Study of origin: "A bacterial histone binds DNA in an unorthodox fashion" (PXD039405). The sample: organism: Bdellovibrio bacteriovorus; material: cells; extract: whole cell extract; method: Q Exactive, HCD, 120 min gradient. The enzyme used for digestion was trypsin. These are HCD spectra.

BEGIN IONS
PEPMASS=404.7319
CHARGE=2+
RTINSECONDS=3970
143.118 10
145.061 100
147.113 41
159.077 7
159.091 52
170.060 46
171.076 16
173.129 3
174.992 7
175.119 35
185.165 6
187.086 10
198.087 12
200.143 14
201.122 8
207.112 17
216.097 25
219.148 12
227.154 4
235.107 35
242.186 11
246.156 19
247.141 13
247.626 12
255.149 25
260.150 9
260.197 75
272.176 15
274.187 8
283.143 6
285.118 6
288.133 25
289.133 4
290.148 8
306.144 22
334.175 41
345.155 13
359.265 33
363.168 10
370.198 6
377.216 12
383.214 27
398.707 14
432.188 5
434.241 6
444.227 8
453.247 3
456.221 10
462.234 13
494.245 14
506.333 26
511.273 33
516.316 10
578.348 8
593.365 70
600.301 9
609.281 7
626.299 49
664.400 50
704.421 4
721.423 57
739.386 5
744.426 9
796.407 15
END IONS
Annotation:
y(1)+ +K: 147.113
y(2)+ +L: 260.197
y(3)+ +V: 359.265
y(4)+ +F: 506.333
y(5)+ +S: 593.365
y(6)+ +A: 664.400
y(7)+ +G: 721.423
b(2)+ +SG: 145.061
b(3)+ +A: 216.097
y(2)-H2O+: 242.186
b(3)-H2O+: 198.087
b(4)-H2O+: 285.118
b(5)-H2O+: 432.188
internal ASF-H2O: 288.133
internal ASF: 306.144
internal SFV: 334.175
internal GASF: 363.168
Sequence: SGASFVLK (almost certain, 99%)
Modified residues: none
Formula: C37H61N9O11
Calculated mass: 807.4491 Da
Intensity explained: 47%
Bonds covered: 7 of 7
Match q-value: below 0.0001
Source protein: Tyrosine--tRNA ligase (tyrS, Q6MNQ2)
Residues: 386-393
Species: Bdellovibrio bacteriovorus
Measured neutral mass: 807.449 Da
Order not shown by the fragments: none